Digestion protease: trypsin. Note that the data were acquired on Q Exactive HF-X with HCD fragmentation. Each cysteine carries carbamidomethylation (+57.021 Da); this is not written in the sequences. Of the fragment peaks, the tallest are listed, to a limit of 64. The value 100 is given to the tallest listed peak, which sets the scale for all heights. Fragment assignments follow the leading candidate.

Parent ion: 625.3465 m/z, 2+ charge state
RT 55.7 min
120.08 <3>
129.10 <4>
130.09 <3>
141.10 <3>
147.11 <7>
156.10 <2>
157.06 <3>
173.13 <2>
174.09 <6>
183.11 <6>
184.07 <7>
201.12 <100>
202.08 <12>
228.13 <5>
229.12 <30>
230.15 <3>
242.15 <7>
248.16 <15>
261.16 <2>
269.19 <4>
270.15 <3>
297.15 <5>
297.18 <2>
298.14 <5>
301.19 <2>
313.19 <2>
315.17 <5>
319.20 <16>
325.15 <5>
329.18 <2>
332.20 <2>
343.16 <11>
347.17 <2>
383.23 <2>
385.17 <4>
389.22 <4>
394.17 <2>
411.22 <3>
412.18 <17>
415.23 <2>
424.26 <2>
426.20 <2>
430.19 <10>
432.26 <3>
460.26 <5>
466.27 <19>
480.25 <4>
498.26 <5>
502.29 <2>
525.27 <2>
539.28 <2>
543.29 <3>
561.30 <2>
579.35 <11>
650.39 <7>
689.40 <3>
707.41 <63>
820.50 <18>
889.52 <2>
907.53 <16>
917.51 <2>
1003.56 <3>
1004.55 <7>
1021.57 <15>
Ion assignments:
* 147.11 = y1
* 248.16 = y2
* 319.20 = y3
* 466.27 = y4
* 579.35 = y5
* 650.39 = y6
* 707.41 = y7
* 820.50 = y8
* 907.53 = y9
* 1021.57 = y10
* 229.12 = b2
* 343.16 = b3
* 430.19 = b4
* 129.10 = y1-H2O
* 130.09 = y1-NH3
* 230.15 = y2-H2O
* 301.19 = y3-H2O
* 689.40 = y7-H2O
* 889.52 = y9-H2O
* 1003.56 = y10-H2O
* 1004.55 = y10-NH3
* 502.29 = y10-H2O^2
* 325.15 = b3-H2O
* 412.18 = b4-H2O
* 525.27 = b5-H2O
* 201.12 = a2
* 315.17 = a3
* 174.09 = int. NS-CO
* 184.07 = int. NS-H2O
* 202.08 = int. NS
* 228.13 = int. LN
* 242.15 = int. LGA
* 261.16 = int. LF
* 329.18 = int. SLGA
* 332.20 = int. ALF
* 389.22 = int. GALF
* 120.08 = immonium F
Possible identities: {"DLNSLGALFATK": 0.99}
Formula: C56H92N14O18 | Cleavages seen: 10 of 11 | Neutral mass: 1248.678 Da | Order not shown by the fragments: D1-L2